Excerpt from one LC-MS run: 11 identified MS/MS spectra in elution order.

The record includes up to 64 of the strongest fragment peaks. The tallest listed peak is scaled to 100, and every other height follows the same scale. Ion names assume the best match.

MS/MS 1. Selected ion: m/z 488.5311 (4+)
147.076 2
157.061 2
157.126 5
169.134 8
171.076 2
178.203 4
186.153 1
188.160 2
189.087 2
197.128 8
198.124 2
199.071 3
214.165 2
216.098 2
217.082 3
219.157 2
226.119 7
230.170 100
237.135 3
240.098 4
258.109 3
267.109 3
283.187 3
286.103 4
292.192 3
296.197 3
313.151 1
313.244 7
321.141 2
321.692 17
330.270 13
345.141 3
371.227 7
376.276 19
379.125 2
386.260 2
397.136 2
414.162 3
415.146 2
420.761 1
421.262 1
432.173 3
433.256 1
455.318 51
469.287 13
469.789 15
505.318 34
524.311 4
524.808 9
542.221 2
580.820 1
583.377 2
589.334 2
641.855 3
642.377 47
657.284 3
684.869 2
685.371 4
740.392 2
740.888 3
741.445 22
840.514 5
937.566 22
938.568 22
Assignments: 376.276: y1, 505.318: y2, 642.377: y3, 321.692: y3(2+), 741.445: y4, 371.227: y4(2+), 840.514: y5, 420.761: y5(2+), 937.566: y6, 469.287: y6(2+), 684.869: y10(2+), 455.318: b2, 583.377: b3, 292.192: b3(2+), 524.311: y7-H2O(2+), 524.808: y7-NH3(2+), 740.392: y11-NH3(2+), 219.157: b2-H2O(2+), 283.187: b3-H2O(2+), 330.270: a1, 169.134: int. PV-CO, 189.087: int. SE-CO, 197.128: int. PV, 198.124: int. PQ-CO, 199.071: int. SE-H2O, 216.098: int. QS, 217.082: int. SE, 226.119: int. PQ, 237.135: int. VH, 240.098: int. EQ-H2O, 258.109: int. EQ, 267.109: int. HE, 296.197: int. PVV, 313.151: int. PQS, 345.141: int. SEQ, 432.173: int. QSSE, 433.256: int. PVVH, 657.284: int. PQSSEQ, 230.170: intact tag, 421.262: y5(2+)+i, 469.789: y6(2+)+i, 740.888: y11-NH3(2+)+i, 938.568: y6+i
Best candidate: K[TMT6plex]PQSSEQPVVHEK[TMT6plex], highly likely, 95%
Calculated mass: 1950.0940 Da | Precursor error: +0.7 ppm | Intensity explained: 90% | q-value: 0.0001 | Measured neutral mass: 1950.095 Da

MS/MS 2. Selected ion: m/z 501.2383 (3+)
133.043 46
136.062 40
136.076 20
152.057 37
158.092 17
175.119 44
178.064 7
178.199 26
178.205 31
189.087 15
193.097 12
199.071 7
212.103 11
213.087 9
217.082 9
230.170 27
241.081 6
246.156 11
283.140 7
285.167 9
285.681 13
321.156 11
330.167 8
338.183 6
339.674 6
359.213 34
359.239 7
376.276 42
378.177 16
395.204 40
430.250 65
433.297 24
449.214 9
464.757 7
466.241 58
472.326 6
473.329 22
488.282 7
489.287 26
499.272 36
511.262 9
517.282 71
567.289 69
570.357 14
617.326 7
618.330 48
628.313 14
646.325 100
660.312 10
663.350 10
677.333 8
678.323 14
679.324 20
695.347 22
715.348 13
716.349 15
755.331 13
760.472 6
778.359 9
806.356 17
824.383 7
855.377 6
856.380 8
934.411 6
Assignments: 175.119: y1, 338.183: y2, 395.204: y3, 466.241: y4, 567.289: y5, 695.347: y6, 855.377: y7, 359.213: b1, 430.250: b2, 517.282: b3, 646.325: b4, 806.356: b5, 934.411: b6, 158.092: y1-NH3, 321.156: y2-NH3, 378.177: y3-NH3, 449.214: y4-NH3, 677.333: y6-H2O, 678.323: y6-NH3, 499.272: b3-H2O, 628.313: b4-H2O, 489.287: a3, 618.330: a4, 778.359: a5, 189.087: int. SE-CO, 199.071: int. SE-H2O, 217.082: int. SE, 133.043: immonium C(cam), 136.076: immonium Y, 230.170: intact tag, 679.324: y6-NH3+i, 856.380: y7+i
Best candidate: [TMT6plex]-EASEC[Carbamidomethyl]QTAGYR selected as M+1, almost certain, 99%
Calculated mass: 1499.6877 Da | Intensity explained: 67% | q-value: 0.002 | Measured neutral mass: 1500.693 Da (M+1 peak)

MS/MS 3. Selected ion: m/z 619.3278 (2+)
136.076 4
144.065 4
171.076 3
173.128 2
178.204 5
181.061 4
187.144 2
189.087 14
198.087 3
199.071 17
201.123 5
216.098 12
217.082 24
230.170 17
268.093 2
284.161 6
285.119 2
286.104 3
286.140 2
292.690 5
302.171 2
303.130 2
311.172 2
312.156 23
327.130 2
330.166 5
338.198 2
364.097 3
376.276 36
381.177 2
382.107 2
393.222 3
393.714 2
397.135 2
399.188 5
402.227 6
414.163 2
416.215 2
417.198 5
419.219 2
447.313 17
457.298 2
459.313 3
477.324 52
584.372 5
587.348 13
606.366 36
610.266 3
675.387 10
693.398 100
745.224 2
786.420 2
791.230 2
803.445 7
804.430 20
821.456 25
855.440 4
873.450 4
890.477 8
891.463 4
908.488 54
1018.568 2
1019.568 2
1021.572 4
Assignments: 376.276: y1, 477.324: y2, 606.366: y3, 693.398: y4, 821.456: y5, 908.488: y6, 1021.572: y7, 217.082: b2, 330.166: b3, 417.198: b4, 459.313: y2-H2O, 675.387: y4-H2O, 338.198: y4-H2O(2+), 803.445: y5-H2O, 804.430: y5-NH3, 402.227: y5-H2O(2+), 890.477: y6-H2O, 891.463: y6-NH3, 199.071: b2-H2O, 312.156: b3-H2O, 399.188: b4-H2O, 189.087: a2, 302.171: a3, 173.128: int. LS-CO, 198.087: int. SQ-H2O, 201.123: int. LS, 216.098: int. SQ, 285.119: int. SQS-H2O, 303.130: int. SQS, 416.215: int. LSQS, 230.170: intact tag
Best candidate: DTLSQSETK[TMT6plex], almost certain, 99%
Calculated mass: 1236.6401 Da | Precursor error: +0.8 ppm | Intensity explained: 81% | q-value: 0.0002 | Measured neutral mass: 1236.641 Da

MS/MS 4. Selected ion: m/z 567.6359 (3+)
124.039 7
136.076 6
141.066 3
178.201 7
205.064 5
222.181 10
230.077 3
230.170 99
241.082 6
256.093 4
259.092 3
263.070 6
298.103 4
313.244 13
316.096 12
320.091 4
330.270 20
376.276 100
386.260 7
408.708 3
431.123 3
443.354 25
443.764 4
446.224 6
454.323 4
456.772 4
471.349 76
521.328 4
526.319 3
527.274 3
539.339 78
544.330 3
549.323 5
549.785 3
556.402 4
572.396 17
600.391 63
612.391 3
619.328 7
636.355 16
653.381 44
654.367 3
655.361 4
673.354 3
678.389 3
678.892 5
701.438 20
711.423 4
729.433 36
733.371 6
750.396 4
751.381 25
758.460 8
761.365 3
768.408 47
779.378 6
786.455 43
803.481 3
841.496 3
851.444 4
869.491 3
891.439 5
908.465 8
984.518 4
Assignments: 376.276: y1, 539.339: y2, 653.381: y3, 768.408: y4, 471.349: b2, 600.391: b3, 729.433: b4, 786.455: b5, 521.328: y2-H2O, 636.355: y3-NH3, 750.396: y4-H2O, 751.381: y4-NH3, 851.444: y5-CH4SO, 908.465: y6-CH4SO, 454.323: b2-NH3, 711.423: b4-H2O, 869.491: b6-CH4SO, 984.518: b7-CH4SO, 330.270: a1, 443.354: a2, 572.396: a3, 701.438: a4, 758.460: a5, 205.064: int. GM[Oxidation], 230.077: int. DN, 241.082: int. EE-H2O, 259.092: int. EE, 263.070: int. M[Oxidation]D, 320.091: int. GM[Oxidation]D, 136.076: immonium Y, 230.170: intact tag
Best candidate: K[TMT6plex]LEEGM[Oxidation]DNYK[TMT6plex], highly likely, 90%; or [TMT6plex]-KLEEGM[Oxidation]DNYK[TMT6plex], less likely, 10%
Too few site-determining ions to place the modification firmly.
Calculated mass: 1699.8857 Da | Precursor error: +0.1 ppm | Intensity explained: 83% | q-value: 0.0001 | Measured neutral mass: 1699.886 Da

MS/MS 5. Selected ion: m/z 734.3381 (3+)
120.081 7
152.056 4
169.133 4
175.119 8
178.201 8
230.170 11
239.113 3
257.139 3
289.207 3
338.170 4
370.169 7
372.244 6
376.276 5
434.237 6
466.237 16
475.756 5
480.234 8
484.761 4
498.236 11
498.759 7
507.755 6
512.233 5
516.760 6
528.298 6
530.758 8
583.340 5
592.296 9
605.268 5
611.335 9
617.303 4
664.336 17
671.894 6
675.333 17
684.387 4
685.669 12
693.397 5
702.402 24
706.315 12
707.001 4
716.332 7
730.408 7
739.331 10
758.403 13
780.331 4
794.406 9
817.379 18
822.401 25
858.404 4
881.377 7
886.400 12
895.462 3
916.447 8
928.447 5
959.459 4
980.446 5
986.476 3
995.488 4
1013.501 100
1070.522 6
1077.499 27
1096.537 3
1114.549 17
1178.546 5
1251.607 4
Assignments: 175.119: y1, 780.331: y7, 881.377: y8, 980.446: y9, 1077.499: y10, 1178.546: y11, 480.234: b2, 739.331: b4, 886.400: b5, 512.233: b6(2+), 716.332: y7-CH4SO, 817.379: y8-CH4SO, 916.447: y9-CH4SO, 1013.501: y10-CH4SO, 1114.549: y11-CH4SO, 1251.607: y12-CH4SO, 289.207: a1, 858.404: a5, 120.081: immonium F, 230.170: intact tag
Best candidate: [TMT6plex]-SM[Dioxidation]QMFHTPVTSAM[Oxidation]QGDR, highly likely, 85%
Calculated mass: 2199.9914 Da | Precursor error: +0.5 ppm | Intensity explained: 45% | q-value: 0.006 | Measured neutral mass: 2199.992 Da

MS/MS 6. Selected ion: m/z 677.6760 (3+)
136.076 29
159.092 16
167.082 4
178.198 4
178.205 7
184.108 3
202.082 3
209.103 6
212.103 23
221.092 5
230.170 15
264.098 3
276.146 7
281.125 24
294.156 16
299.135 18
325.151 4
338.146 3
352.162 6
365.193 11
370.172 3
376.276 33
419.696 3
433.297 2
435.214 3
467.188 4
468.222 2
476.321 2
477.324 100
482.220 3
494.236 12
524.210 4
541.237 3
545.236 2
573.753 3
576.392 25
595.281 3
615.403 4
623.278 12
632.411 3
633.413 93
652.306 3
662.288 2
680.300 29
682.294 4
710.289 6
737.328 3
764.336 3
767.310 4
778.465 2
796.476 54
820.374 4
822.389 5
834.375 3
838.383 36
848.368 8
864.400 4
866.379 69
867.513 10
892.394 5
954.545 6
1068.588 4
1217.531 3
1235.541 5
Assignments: 376.276: y1, 477.324: y2, 576.392: y3, 633.413: y4, 796.476: y5, 867.513: y6, 954.545: y7, 1068.588: y8, 294.156: b3, 365.193: b4, 494.236: b5, 623.278: b6, 680.300: b7, 866.379: b8, 482.220: b9(2+), 1235.541: b12, 615.403: y4-H2O, 778.465: y5-H2O, 276.146: b3-H2O, 662.288: b7-H2O, 848.368: b8-H2O, 573.753: b11-H2O(2+), 1217.531: b12-H2O, 595.281: a6, 652.306: a7, 838.383: a8, 184.108: int. PN-CO, 202.082: int. NS, 209.103: int. HA, 212.103: int. PN, 221.092: int. YG, 281.125: int. PNS-H2O, 299.135: int. PNS, 338.146: int. HAE, 370.172: int. PNSA, 467.188: int. HAEE, 136.076: immonium Y, 159.092: immonium W, 230.170: intact tag
Best candidate: GVHAEEGWPNSAYGVTK[TMT6plex], almost certain, 99%
Calculated mass: 2030.0060 Da | Precursor error: +0.1 ppm | Intensity explained: 88% | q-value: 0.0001 | Measured neutral mass: 2030.006 Da

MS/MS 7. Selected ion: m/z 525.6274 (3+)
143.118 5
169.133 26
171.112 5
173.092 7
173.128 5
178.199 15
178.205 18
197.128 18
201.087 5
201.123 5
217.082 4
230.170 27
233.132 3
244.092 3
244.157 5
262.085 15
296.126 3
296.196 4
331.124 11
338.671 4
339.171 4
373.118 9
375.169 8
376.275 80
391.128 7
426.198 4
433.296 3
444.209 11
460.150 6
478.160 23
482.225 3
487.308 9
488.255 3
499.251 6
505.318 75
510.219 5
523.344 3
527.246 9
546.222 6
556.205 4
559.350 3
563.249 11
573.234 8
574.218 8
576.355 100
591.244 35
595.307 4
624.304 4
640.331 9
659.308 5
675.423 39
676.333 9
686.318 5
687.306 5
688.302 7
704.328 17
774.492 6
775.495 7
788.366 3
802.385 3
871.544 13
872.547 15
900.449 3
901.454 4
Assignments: 376.275: y1, 505.318: y2, 576.355: y3, 675.423: y4, 774.492: y5, 871.544: y6, 201.123: b2, 444.209: b4, 591.244: b5, 704.328: b6, 900.449: b8, 487.308: y2-H2O, 244.157: y2-H2O(2+), 426.198: b4-H2O, 527.246: b5-CH4SO, 573.234: b5-H2O, 574.218: b5-NH3, 640.331: b6-CH4SO, 686.318: b6-H2O, 687.306: b6-NH3, 173.128: a2, 563.249: a5, 676.333: a6, 143.118: int. VA-CO, 169.133: int. PV-CO, 171.112: int. VA, 173.092: int. AE-CO, 197.128: int. PV, 201.087: int. AE, 217.082: int. SE, 244.092: int. EN, 262.085: int. NM[Oxidation], 296.196: int. PVV, 331.124: int. SEN, 373.118: int. ENM[Oxidation]-H2O, 375.169: int. NM[Oxidation]I, 391.128: int. ENM[Oxidation], 478.160: int. SENM[Oxidation], 230.170: intact tag
Best candidate: ISENM[Oxidation]IPVVAEK[TMT6plex], almost certain, 99%
Calculated mass: 1573.8588 Da | Precursor error: +1.0 ppm | Intensity explained: 82% | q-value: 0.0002 | Measured neutral mass: 1573.860 Da

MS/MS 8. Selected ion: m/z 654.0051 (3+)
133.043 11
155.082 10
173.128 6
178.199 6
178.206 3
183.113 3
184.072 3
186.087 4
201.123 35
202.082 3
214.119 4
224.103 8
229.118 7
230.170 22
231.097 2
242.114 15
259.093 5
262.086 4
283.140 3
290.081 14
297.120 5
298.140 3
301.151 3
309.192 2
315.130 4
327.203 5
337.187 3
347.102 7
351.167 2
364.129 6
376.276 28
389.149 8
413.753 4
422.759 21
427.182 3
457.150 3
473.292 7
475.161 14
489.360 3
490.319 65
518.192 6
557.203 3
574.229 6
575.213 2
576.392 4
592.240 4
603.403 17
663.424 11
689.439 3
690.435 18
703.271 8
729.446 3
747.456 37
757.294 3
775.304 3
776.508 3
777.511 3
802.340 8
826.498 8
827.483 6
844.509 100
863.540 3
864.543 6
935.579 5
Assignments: 376.276: y1, 490.319: y2, 603.403: y3, 690.435: y4, 747.456: y5, 844.509: y6, 422.759: y6(2+), 229.118: b2, 389.149: b3, 518.192: b4, 575.213: b5, 703.271: b6, 802.340: b7, 473.292: y2-NH3, 729.446: y5-H2O, 826.498: y6-H2O, 827.483: y6-NH3, 413.753: y6-H2O(2+), 557.203: b5-H2O, 201.123: a2, 155.082: int. PG, 184.072: int. NS-H2O, 186.087: int. GQ, 202.082: int. NS, 214.119: int. VN, 224.103: int. PGS-H2O, 242.114: int. PGS, 262.086: int. C[Carbamidomethyl]E-CO, 283.140: int. VNS-H2O, 290.081: int. C[Carbamidomethyl]E, 297.120: int. EGQ-H2O, 301.151: int. VNS, 315.130: int. EGQ, 347.102: int. C[Carbamidomethyl]EG, 475.161: int. C[Carbamidomethyl]EGQ, 133.043: immonium C(cam), 230.170: intact tag
Best candidate: DIC[Carbamidomethyl]EGQVNSLPGSINK[TMT6plex], almost certain, 99%
Calculated mass: 1958.9934 Da | Precursor error: +0.0 ppm | Intensity explained: 82% | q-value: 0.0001 | Measured neutral mass: 1958.993 Da

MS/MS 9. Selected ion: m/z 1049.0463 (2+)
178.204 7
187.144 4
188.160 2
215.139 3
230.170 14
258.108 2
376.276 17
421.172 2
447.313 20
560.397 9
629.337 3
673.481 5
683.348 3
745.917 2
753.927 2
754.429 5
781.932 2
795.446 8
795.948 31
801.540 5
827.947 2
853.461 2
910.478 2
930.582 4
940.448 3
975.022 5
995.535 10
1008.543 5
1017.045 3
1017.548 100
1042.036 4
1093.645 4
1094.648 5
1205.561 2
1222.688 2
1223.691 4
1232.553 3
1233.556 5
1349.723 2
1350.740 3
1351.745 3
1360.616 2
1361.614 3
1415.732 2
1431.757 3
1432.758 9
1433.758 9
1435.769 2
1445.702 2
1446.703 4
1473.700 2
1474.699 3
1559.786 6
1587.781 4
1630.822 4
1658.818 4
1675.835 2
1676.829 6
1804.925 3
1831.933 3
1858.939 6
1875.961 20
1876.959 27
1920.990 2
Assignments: 376.276: y1, 447.313: y2, 560.397: y3, 673.481: y4, 801.540: y5, 930.582: y6, 1093.645: y7, 1222.688: y8, 1350.740: y9, 753.927: y10(2+), 215.139: b2, 683.348: b6-CH4SO, 940.448: b8-CH4SO, 1232.553: b10-CH4SO, 1360.616: b11-CH4SO, 1473.700: b12-CH4SO, 187.144: a2, 1017.045: prec-CH4SO(2+), 230.170: intact tag, 1351.745: y9+i
Best candidate: TLNDM[Oxidation]RQEYEQLIAK[TMT6plex], almost certain, 99%
Calculated mass: 2096.0775 Da | Precursor error: +0.3 ppm | Intensity explained: 25% | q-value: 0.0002 | Measured neutral mass: 2096.078 Da

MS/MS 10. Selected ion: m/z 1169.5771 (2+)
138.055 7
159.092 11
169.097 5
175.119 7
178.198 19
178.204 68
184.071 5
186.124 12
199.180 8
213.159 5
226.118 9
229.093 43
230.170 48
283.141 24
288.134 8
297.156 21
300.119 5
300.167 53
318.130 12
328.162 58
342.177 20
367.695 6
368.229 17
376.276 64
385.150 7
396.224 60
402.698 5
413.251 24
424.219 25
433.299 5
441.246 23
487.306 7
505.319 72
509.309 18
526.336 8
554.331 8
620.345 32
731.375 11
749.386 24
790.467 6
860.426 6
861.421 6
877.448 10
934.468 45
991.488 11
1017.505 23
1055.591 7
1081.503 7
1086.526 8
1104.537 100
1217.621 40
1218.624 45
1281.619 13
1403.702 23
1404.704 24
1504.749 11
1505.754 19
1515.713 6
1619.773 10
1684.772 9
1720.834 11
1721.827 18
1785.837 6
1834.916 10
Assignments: 376.276: y1, 505.319: y2, 620.345: y3, 749.386: y4, 877.448: y5, 934.468: y6, 1081.503: y7, 1281.619: y9, 229.093: b3, 328.162: b4, 441.246: b5, 554.331: b6, 487.306: y2-H2O, 731.375: y4-H2O, 860.426: y5-NH3, 1017.505: y7-CH4SO, 1104.537: y8-CH4SO, 1217.621: y9-CH4SO, 1403.702: y10-CH4SO, 1504.749: y11-CH4SO, 1619.773: y12-CH4SO, 1720.834: y13-CH4SO, 424.219: b5-NH3, 300.167: a4, 413.251: a5, 526.336: a6, 300.119: int. TDT-H2O, 318.130: int. TDT, 159.092: immonium W, 230.170: intact tag, 1218.624: y9-CH4SO+i, 1404.704: y10-CH4SO+i, 1505.754: y11-CH4SO+i, 1721.827: y13-CH4SO+i
Best candidate: GGNVLITDTWISM[Oxidation]GQEDEK[TMT6plex], almost certain, 99%
Calculated mass: 2337.1361 Da | Precursor error: +1.5 ppm | Intensity explained: 70% | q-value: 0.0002 | Measured neutral mass: 2337.140 Da

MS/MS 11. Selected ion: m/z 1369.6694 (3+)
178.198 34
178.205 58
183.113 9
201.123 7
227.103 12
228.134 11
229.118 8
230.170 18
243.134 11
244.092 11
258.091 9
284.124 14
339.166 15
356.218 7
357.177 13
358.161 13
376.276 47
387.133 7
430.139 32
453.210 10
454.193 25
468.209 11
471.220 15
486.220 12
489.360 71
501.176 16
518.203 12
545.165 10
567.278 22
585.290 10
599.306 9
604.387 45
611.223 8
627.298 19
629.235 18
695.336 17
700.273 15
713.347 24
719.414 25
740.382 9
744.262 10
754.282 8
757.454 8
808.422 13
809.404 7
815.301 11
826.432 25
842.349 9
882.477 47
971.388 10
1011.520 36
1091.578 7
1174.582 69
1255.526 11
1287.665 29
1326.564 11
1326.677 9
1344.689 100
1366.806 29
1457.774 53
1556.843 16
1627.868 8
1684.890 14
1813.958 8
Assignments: 376.276: y1, 489.360: y2, 604.387: y3, 719.414: y4, 882.477: y5, 1011.520: y6, 1174.582: y7, 1287.665: y8, 1344.689: y9, 1457.774: y10, 1556.843: y11, 1627.868: y12, 1684.890: y13, 1813.958: y14, 228.134: b2, 471.220: b4, 713.347: b6, 826.432: b7, 1326.677: y9-H2O, 339.166: b3-NH3, 453.210: b4-H2O, 454.193: b4-NH3, 567.278: b5-NH3, 695.336: b6-H2O, 808.422: b7-H2O, 809.404: b7-NH3, 1091.578: b10-H2O, 201.123: int. DL-CO, 229.118: int. DL, 243.134: int. LE, 244.092: int. QD, 258.091: int. PC[Carbamidomethyl], 356.218: int. LEL, 357.177: int. QDL, 358.161: int. DLE, 430.139: int. DPC[Carbamidomethyl]G, 486.220: int. QDLE, 501.176: int. PC[Carbamidomethyl]GDA, 627.298: int. PSVEVD, 629.235: int. PC[Carbamidomethyl]GDAQ, 230.170: intact tag
Best candidate: QVQDLELPSVEVDPC[Carbamidomethyl]GDAQAAAEGAVLGLYEYDDLK[TMT6plex], almost certain, 99%
Calculated mass: 4105.9881 Da | Precursor error: -0.4 ppm | Intensity explained: 75% | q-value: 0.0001 | Measured neutral mass: 4105.986 Da

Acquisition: The sample was prepared from Mus musculus. Sample details: run type: fraction series; material: liver; genotype: Hlcs floxed; time: 24 h fasted; tmt mix: eGFP-injected control and iCre-injected Hlcs liver knockout; fraction: 19. Digested with trypsin. The spectra come from Orbitrap Fusion Lumos, and fragmentation was by HCD.